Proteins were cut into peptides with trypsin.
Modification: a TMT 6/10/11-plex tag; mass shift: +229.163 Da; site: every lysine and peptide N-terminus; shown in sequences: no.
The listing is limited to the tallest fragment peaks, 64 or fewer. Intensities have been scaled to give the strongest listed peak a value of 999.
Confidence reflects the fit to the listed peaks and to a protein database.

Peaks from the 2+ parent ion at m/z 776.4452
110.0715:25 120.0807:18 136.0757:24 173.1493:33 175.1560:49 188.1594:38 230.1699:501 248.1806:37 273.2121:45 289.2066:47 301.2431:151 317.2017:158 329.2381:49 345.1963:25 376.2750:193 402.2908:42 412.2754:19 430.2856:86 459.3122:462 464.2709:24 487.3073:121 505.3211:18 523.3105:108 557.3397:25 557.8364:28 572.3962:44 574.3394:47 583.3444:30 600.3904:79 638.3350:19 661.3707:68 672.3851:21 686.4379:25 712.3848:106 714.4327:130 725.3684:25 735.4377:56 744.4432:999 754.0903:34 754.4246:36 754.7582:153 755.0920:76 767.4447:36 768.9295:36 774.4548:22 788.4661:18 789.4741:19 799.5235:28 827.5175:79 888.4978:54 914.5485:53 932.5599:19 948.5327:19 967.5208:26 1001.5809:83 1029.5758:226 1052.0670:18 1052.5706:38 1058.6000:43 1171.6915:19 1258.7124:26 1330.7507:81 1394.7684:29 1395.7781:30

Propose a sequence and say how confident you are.
SLGINISN[Deamidated]M[Oxidation]K
Estimated confidence: high
Also possible: none in contention

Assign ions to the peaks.
230.1699 [whole tag], 289.2066 [a1], 317.2017 [b1], 376.2750 [y1], 402.2908 [a2], 412.2754 [b2-H2O], 430.2856 [b2], 459.3122 [a3], 487.3073 [b3], 523.3105 [y2], 572.3962 [a4], 574.3394 [y3-CH4SO], 600.3904 [b4], 638.3350 [y3], 661.3707 [y4-CH4SO], 686.4379 [a5], 714.4327 [b5], 725.3684 [y4], 744.4432 [parent-CH4SO^2], 767.4447 [parent-H2O^2], 774.4548 [y5-CH4SO], 799.5235 [a6], 827.5175 [b6], 888.4978 [y6-CH4SO], 914.5485 [b7], 1001.5809 [a8], 1029.5758 [b8], 1058.6000 [y8-CH4SO], 1171.6915 [y9-CH4SO]

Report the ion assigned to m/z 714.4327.
The ion b5 gives the peak at m/z 714.4327; it corresponds to the first 5 residues (SLGIN), charge 1+.

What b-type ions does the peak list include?
b1, b2, b3, b4, b5, b6, b7 and b8.

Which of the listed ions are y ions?
y1, y2, y3 and y4.